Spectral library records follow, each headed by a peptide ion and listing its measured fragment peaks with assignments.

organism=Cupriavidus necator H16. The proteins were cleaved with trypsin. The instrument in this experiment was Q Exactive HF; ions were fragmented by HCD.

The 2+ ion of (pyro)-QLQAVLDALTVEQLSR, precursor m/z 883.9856
143.118 <16> <int(AV-CO)>
171.113 <20> <int(AV)>
175.119 <68> <y(1)>
197.129 <23> <a(2)>
200.103 <18> <int(QA)>
225.123 <31> <b(2)>
242.149 <22> <int(LQ)>
262.151 <118> <y(2)>
325.187 <26> <a(3)>
353.182 <820> <b(3)>
375.235 <54> <y(3)>
379.210 <18>
396.225 <33> <a(4)>
399.224 <31> <int(AVLD)>
424.219 <999> <b(4)>
495.292 <111> <a(5)>
503.293 <111> <y(4)>
508.251 <17>
523.287 <548> <b(5)>
627.358 <16>
632.336 <234> <y(5)>
636.372 <130> <b(6)>
694.351 <27>
731.405 <150> <y(6)>
751.399 <81> <b(7)>
822.436 <92> <b(8)>
823.382 <38>
832.452 <370> <y(7)>
936.474 <32>
945.536 <224> <y(8)>
986.507 <25>
1016.573 <243> <y(9)>
1018.563 <23> <b(10)-H2O>
1113.591 <27> <y(10)-H2O>
1131.600 <479> <y(10)>
1226.677 <43> <y(11)-H2O>
1244.685 <728> <y(11)>
1321.638 <17>
1343.754 <113> <y(12)>
1414.793 <43> <y(13)>
Confidence: 99%